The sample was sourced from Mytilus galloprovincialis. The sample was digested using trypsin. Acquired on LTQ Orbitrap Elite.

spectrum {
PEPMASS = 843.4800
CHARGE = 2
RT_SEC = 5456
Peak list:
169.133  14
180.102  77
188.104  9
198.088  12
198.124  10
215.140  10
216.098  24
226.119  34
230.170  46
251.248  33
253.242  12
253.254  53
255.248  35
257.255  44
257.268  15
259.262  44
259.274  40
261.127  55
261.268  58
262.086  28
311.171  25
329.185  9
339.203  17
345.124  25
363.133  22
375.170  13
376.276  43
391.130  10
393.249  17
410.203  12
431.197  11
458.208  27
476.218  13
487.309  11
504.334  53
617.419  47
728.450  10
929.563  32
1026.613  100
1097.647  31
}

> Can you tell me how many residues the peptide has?
It contains 13 residues.

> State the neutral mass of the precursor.
Take the m/z, subtract 1.00728, multiply what remains by 2, and you get 1684.945 Da.

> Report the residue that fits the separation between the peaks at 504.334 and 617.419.
A difference of 113.085 is observed; it matches leucine or isoleucine (L/I), residue mass 113.084.

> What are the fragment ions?
230.170 -> tag ion, 261.127 -> b2, 311.171 -> b3-CH4SO, 339.203 -> int PQL, 345.124 -> int M[Oxidation]NT-H2O, 363.133 -> int M[Oxidation]NT, 375.170 -> b3, 376.276 -> y1, 410.203 -> int PSPQ, 458.208 -> b4-H2O, 476.218 -> b4, 487.309 -> y2-NH3, 504.334 -> y2, 617.419 -> y3, 728.450 -> y4-NH3, 929.563 -> y6, 1026.613 -> y7, 1097.647 -> y8

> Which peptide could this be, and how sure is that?
LM[Oxidation]NTLAPSPQLQK[TMT6plex]
Certainty: 0.99
Other contenders: none close